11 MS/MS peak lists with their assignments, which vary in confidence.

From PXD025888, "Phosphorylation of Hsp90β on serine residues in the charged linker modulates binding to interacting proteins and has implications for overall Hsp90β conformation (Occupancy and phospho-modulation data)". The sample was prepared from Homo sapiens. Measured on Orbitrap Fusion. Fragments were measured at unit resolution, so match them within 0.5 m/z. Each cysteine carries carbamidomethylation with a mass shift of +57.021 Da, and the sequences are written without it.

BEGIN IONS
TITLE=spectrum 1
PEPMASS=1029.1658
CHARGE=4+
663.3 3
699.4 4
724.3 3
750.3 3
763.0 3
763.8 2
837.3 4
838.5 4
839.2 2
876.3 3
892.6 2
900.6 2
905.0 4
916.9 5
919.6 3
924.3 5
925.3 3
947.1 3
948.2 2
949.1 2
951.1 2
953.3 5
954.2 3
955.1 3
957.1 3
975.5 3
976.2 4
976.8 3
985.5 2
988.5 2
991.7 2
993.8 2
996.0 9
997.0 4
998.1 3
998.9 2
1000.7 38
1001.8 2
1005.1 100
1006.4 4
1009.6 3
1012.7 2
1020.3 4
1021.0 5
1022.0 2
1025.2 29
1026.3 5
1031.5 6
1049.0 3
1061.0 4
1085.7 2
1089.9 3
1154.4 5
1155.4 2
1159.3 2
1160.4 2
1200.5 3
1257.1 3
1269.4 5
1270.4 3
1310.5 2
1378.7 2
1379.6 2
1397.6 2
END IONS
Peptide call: DTDS(+79.97)DREAGTETGGENNDKEEEEKKDETSSSSEANSR 0.40; or DTDSDREAGTET(+79.97)GGENNDKEEEEKKDETSSSSEANSR 0.25; or DTDSDREAGT(+79.97)ETGGENNDKEEEEKKDETSSSSEANSR 0.15; or DT(+79.97)DSDREAGTETGGENNDKEEEEKKDETSSSSEANSR 0.15
The peaks do not settle the modification site.
Taxon: Homo sapiens; Observed mass: 4112.634 Da
Annotated peaks under the best match: y6 663.3, y7 750.3, y8 837.3, y9 924.3, y9 13C 925.3, y27+++ 996.0, prec-H3PO4++++ 1005.1, y11 1154.4, y11 13C 1155.4, b11-H3PO4 1159.3, y22++ 1257.1, y12 1269.4, y12 13C 1270.4, y13-H2O 1379.6, y13 1397.6

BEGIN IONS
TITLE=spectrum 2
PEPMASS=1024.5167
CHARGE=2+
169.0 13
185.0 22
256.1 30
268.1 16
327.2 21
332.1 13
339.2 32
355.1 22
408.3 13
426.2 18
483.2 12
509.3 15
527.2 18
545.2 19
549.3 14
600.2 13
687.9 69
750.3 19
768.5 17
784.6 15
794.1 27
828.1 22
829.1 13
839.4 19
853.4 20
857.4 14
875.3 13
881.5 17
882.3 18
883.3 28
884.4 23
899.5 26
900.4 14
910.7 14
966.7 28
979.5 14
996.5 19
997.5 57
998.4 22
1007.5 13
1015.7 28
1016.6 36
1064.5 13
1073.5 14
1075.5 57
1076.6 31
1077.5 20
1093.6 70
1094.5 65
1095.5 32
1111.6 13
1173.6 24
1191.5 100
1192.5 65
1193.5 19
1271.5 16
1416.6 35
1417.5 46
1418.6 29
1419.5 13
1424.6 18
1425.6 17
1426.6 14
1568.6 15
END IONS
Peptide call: SPAVATSTAAPPPPSS(+79.97)PLPSK(+8.01) 0.85; or SPAVATSTAAPPPPS(+79.97)SPLPSK(+8.01) 0.10
The peaks do not settle the modification site.
Taxon: Homo sapiens; Observed mass: 2047.019 Da
Annotated peaks under the best match: b2 185.0, b3 256.1, a4 327.2, y3 339.2, b4 355.1, b5-H2O 408.3, b5 426.2, b6-H2O 509.3, b6 527.2, y5 549.3, b9-H2O 768.5, b10-H2O 839.4, b10 857.4, y8-NH3 883.3, y9-H3PO4 899.5, y8 900.4, y9-H2O 979.5, y10-H3PO4 996.5, y9 997.5, y9 13C 998.4, prec-H2O++ 1015.7, y11-H3PO4 1093.6, y10 1094.5, y10 13C 1095.5, y11-H2O 1173.6, y11 1191.5, y11 13C 1192.5

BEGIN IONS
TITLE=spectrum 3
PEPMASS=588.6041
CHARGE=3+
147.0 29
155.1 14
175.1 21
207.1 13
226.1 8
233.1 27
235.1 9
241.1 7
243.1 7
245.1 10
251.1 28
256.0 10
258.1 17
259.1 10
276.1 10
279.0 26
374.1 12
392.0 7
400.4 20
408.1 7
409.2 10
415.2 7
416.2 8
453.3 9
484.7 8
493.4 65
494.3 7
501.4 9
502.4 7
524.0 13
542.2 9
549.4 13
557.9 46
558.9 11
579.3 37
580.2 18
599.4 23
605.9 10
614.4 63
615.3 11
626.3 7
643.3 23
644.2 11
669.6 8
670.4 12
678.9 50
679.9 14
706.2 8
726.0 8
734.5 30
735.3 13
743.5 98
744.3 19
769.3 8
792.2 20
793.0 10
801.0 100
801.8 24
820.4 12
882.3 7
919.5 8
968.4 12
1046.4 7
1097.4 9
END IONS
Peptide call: no peptide assigned
Observed mass: 1762.790 Da

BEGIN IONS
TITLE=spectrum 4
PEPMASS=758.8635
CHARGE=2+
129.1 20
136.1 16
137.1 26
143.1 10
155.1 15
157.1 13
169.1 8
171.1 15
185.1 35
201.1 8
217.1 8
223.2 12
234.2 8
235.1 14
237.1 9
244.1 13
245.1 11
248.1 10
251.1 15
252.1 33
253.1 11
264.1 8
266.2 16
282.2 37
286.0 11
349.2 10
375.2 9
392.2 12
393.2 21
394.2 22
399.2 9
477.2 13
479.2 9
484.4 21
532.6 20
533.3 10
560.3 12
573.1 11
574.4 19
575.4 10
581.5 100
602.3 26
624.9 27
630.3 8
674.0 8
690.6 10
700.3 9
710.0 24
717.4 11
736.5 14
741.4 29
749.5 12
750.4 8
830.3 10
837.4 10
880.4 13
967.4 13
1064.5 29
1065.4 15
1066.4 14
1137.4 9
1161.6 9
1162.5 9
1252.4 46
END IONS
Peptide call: AVSPPHLDGPPS(+79.97)PR(+10.01) 0.99
Taxon: Homo sapiens; Observed mass: 1515.712 Da
Annotated peaks: a2 143.1, b2 171.1, y1 185.1, y2-H2O 264.1, y2 282.2, y11-H3PO4++ or y10++ 581.5, y6-H3PO4 602.3, y11++ 630.3, y12++ 674.0, y6 700.3, prec-H3PO4++ 710.0, y7-H3PO4 717.4, y8-H3PO4 830.3, y9-H3PO4 967.4, y10-H3PO4 1064.5, b12-H3PO4 1137.4, y11-H3PO4 1161.6, y10 1162.5

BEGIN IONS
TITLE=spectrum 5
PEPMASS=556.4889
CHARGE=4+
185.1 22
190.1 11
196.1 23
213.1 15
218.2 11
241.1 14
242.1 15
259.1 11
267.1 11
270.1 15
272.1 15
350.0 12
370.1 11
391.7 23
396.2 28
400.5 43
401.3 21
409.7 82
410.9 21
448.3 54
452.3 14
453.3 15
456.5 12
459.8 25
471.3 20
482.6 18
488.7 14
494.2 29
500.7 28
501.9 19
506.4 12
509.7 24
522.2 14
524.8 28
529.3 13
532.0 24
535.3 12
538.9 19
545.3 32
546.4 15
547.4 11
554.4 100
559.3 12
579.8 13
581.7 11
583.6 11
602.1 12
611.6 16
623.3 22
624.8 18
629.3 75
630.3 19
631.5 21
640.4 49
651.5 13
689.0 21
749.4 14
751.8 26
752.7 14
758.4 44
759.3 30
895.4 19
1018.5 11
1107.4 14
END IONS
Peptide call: K(+8.01)VEEEGS(+79.97)PGDPDHEASTQGR(+10.01) 0.99
Taxon: Homo sapiens; Observed mass: 2221.926 Da
Annotated peaks: y1 185.1, b2-H2O 218.2, y2 242.1, y3 370.1, y8++ 448.3, b9-H3PO4++ 452.3, y4-H2O 453.3, y4 471.3, b4 494.2, b10-H3PO4++ 509.7, prec-H3PO4++++ 532.0, y10++ 554.4, b5 623.3, y6 629.3, y6 13C 630.3, y12++ 640.4, y13++ 689.0, y15-H3PO4++ 751.8, y7 758.4, y8 895.4

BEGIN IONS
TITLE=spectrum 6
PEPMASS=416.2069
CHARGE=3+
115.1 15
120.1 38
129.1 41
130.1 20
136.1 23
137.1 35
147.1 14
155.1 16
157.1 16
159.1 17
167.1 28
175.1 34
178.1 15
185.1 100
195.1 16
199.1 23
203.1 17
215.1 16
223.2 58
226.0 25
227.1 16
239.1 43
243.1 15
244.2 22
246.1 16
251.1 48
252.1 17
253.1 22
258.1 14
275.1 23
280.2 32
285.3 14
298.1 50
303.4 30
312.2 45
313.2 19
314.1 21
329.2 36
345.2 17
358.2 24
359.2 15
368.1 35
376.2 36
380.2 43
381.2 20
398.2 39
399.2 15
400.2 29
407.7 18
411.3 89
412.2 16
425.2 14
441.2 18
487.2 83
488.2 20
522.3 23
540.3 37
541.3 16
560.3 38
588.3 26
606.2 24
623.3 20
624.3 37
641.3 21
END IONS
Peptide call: QDAVSGT(+79.97)PLLR(+10.01) 0.90; or QDAVS(+79.97)GTPLLR(+10.01) 0.05
The peaks do not settle the modification site.
Taxon: Homo sapiens; Observed mass: 1245.599 Da
Annotated peaks under the best match: y1-H2O 167.1, y1 185.1, b2-H2O 226.0, b2 244.2, b5++ 251.1, y2 298.1, y5++ 345.2, y3 411.3, y3 13C 412.2, y10++ 560.3, b7-H3PO4 641.3

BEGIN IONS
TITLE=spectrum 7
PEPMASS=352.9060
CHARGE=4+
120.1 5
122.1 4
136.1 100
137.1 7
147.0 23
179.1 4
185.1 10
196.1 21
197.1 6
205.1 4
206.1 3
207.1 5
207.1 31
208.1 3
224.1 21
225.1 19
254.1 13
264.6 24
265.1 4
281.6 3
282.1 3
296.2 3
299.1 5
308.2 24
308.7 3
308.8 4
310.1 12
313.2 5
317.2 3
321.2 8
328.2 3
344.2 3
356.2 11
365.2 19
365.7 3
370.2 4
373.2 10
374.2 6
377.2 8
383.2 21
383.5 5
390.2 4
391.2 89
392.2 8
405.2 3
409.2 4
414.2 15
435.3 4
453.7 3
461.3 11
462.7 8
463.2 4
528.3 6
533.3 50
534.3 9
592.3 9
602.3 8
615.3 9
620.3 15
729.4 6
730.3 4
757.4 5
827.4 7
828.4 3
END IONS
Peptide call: YGR(+10.01)PPDSHHS(+79.97)R(+10.01) 0.55; or YGR(+10.01)PPDS(+79.97)HHSR(+10.01) 0.45
The peaks do not settle the modification site.
Taxon: Homo sapiens; Observed mass: 1407.595 Da
Annotated peaks under the best match: Imm-Y 136.1, y1 185.1, y3-H3PO4++ 196.1, y2-H3PO4 254.1, y4-H3PO4++ 264.6, y6-H3PO4++ 365.7, b3-NH3 370.2, y3-H3PO4 391.2, y7-H3PO4++ 414.2, y4-H3PO4 528.3, y5-H3PO4 615.3, y7-H3PO4 827.4

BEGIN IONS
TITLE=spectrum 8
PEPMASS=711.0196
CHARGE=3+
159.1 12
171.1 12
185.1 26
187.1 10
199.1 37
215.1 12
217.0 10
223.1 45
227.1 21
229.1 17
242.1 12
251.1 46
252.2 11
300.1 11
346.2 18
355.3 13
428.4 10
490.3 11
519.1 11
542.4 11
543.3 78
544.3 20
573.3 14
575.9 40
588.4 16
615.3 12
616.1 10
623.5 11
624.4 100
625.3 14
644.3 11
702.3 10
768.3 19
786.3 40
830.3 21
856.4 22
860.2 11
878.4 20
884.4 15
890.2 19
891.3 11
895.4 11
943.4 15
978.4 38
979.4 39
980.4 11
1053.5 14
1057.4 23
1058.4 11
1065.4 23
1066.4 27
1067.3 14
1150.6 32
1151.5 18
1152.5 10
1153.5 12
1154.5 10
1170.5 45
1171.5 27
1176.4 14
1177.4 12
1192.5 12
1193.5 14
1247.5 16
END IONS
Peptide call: TPK(+8.01)DS(+79.97)PGIPPSANAHQLFR(+10.01) 0.90; or T(+79.97)PK(+8.01)DSPGIPPSANAHQLFR(+10.01) 0.05
The peaks do not settle the modification site.
Taxon: Homo sapiens; Observed mass: 2130.037 Da
Annotated peaks under the best match: a2 171.1, y1 185.1, b2 199.1, y3++ 223.1, b5-H3PO4 519.1, y4 573.3, y10++ 575.9, y11++ 624.4, b14-H2O++ 702.3, b8-H3PO4 786.3, a8 856.4, y7-NH3 878.4, b8 884.4, y7 895.4, y9 1053.5, y10 1150.6, y10 13C 1151.5, y11 1247.5

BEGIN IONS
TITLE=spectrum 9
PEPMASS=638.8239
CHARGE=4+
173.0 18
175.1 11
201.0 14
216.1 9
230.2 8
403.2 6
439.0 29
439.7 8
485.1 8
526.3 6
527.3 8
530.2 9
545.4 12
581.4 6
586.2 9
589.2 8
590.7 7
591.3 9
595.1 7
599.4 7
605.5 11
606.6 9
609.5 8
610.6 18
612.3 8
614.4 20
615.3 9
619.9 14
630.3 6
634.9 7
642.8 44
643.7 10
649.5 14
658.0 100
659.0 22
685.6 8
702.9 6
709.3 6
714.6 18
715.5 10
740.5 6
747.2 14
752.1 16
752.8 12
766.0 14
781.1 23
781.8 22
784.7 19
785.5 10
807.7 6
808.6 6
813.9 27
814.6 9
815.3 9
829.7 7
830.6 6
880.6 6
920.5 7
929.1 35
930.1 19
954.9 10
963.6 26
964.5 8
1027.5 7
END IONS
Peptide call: ISLSKS(+79.97)PTKTDPKNEEEEKRR 0.95
Taxon: Homo sapiens; Observed mass: 2551.266 Da
Annotated peaks: a2 173.0, y1 175.1, b2 201.0, y3++ 230.2, y8++ 545.4, y9++ 609.5, y16-H3PO4+++ 642.8, y10++ 658.0, b14-H3PO4++ 740.5, y18+++ 747.2, y12++ 766.0, y20+++ 813.9, y14++ 880.6, y15++ 929.1, y16-H3PO4++ 963.6, y17-H3PO4++ 1027.5

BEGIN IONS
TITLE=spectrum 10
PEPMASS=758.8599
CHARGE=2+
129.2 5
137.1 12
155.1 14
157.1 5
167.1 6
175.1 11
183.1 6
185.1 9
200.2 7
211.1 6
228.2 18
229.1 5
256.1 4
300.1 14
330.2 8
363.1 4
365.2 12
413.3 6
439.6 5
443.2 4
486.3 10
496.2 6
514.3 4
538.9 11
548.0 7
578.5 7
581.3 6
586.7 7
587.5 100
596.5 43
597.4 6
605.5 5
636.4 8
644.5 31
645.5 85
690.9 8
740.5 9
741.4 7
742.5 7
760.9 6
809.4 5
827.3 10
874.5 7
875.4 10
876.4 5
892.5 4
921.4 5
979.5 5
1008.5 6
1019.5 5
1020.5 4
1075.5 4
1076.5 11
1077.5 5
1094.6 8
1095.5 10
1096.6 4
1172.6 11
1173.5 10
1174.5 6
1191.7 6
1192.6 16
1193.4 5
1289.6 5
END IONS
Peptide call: INPPSSGGTSSS(+79.97)PIK(+8.01) 0.55; or INPPSSGGTS(+79.97)SSPIK(+8.01) 0.20; or INPPSSGGTSS(+79.97)SPIK(+8.01) 0.10; or INPPSSGGT(+79.97)SSSPIK(+8.01) 0.05
The peaks do not settle the modification site.
Taxon: Homo sapiens; Observed mass: 1515.705 Da
Annotated peaks under the best match: y1-H2O 137.1, y1 155.1, a2 200.2, b2-NH3 211.1, b2 228.2, y3 365.2, y4-H2O 514.3, y12-H3PO4++ 548.0, b6-H2O 578.5, y13-H3PO4++ or b6 596.5, y13++ 645.5, y9 921.4, y10 1008.5, y12-H3PO4 1094.6, y11 1095.5, y11 13C 1096.6, y13-H3PO4 1191.7, y12 1192.6, y12 13C 1193.4, y13 1289.6

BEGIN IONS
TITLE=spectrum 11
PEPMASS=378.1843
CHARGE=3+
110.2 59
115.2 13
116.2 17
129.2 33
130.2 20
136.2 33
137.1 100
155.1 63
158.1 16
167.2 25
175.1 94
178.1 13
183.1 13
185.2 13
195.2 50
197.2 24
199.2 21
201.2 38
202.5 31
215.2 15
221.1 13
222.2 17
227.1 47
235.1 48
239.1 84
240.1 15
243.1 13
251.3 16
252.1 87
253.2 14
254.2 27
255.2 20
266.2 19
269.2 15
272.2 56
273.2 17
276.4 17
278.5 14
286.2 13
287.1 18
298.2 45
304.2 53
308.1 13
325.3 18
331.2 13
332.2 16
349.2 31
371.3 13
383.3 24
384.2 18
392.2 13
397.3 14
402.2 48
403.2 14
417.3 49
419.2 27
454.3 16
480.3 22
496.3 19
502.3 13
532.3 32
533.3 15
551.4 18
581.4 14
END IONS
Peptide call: THYQADIER 0.85
Observed mass: 1131.531 Da
Annotated peaks: Imm-H 110.2, Imm-Y 136.2, y1-NH3 158.1, y1 175.1, b2-H2O 221.1, b2 239.1, y2-H2O 286.2, y2-NH3 287.1, y2 304.2, b3 402.2, b3 13C 403.2, y3 417.3, y4 532.3, y4 13C 533.3